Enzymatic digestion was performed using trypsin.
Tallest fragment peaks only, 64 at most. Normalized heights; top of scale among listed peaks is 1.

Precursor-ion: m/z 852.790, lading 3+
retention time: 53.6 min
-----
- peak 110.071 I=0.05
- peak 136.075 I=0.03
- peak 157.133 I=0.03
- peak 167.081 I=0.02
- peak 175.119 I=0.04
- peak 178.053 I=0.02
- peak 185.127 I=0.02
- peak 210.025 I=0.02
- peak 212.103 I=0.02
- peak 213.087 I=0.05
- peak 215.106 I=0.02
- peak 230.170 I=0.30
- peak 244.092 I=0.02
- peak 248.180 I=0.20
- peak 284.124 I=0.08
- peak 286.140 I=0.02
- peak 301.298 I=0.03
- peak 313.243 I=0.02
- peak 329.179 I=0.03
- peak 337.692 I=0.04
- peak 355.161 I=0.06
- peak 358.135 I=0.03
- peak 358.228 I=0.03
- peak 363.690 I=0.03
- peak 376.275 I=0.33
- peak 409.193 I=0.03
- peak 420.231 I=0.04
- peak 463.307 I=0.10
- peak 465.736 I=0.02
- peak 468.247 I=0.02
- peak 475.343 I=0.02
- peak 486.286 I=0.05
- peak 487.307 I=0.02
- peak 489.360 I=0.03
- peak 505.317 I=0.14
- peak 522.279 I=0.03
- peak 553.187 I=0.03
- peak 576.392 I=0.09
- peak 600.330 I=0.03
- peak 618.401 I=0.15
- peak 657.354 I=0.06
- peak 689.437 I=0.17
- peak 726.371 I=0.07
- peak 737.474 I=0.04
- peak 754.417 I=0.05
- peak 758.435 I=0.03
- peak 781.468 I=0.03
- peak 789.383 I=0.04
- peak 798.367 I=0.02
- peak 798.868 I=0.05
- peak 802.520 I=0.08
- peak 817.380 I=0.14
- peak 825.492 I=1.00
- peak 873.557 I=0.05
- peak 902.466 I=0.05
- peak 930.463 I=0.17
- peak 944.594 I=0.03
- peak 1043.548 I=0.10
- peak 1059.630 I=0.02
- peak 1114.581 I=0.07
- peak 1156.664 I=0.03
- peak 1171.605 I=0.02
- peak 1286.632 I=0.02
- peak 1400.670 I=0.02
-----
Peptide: (+229.16)-GAQNGC(+57.02)IIAGDNPDAALALEK(+229.16)
How sure: 99%
Formula: C103[13C]8H184N28[15N]2O36S | Cleavages seen: 19 of 20 | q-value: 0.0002 | Neutral mass: 2555.348 Da | Stretches of unproven order: G1-A2
Interpreted peaks:
376.28	y1
230.17	cleaved tag
930.46	b7
689.44	y4
618.40	y3
817.38	b6
505.32	y2
1043.55	b8
802.52	y5
284.12	int(PDA)
1114.58	b9
657.35	b5
355.16	int(PDAA)
873.56	y6
486.29	b3
902.47	a7
789.38	a6
358.14	int(AGDN)
1156.66	y9
600.33	b4
944.59	y7
358.23	b2
1286.63	b11
487.31	y2-H2O
468.25	int(PDAAL)
1171.61	b10
244.09	int(AGD)
1400.67	b12
1059.63	y8